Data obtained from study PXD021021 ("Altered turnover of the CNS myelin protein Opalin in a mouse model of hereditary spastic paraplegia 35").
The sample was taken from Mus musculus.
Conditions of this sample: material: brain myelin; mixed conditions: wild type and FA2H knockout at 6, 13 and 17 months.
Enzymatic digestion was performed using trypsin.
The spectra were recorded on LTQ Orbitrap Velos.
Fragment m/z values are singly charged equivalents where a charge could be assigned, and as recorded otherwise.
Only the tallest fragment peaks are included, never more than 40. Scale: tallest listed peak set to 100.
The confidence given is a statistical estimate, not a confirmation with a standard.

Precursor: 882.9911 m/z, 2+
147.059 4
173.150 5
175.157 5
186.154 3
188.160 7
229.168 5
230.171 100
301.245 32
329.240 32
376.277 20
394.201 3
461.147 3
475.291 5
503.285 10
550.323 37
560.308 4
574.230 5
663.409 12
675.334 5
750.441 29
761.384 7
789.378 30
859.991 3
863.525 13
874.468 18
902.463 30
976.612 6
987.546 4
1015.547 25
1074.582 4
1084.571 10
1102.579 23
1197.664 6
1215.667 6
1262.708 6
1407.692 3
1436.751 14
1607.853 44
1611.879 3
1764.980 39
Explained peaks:
y1: 376.28
y2: 550.32
y3: 663.41
y4: 750.44
y5: 863.53
y6: 976.61
y9: 1262.71
y10: 1436.75
b1: 329.24
b2: 503.29
b3: 560.31
b4: 675.33
b5: 789.38
b6: 902.46
b7: 1015.55
b8: 1102.58
b9: 1215.67
b8-H2O: 1084.57
b9-H2O: 1197.66
a1: 301.25
a2: 475.29
a5: 761.38
a6: 874.47
a7: 987.55
a8: 1074.58
p: 1764.98
int. C[+71.0371]GS[+27.9949]N: 461.15
cleaved tag: 230.17
Top hit: [+229.1629]-VC[+71.0371]GS[+27.9949]NLLSIC[+71.0371]K[+229.1629] [strong, 90%]
Mods: a TMT 6/10/11-plex tag on the N-terminus, propionamide on C2, formylation on S4, propionamide on C10 and a TMT 6/10/11-plex tag on K11; Molecular formula: C70[13C]8H135N17[15N]2O22S2; Mass error: -0.2 ppm; Intensity explained: 85%; Bonds covered: 10 of 10; Species: Mus musculus; Residues the ladder does not order: none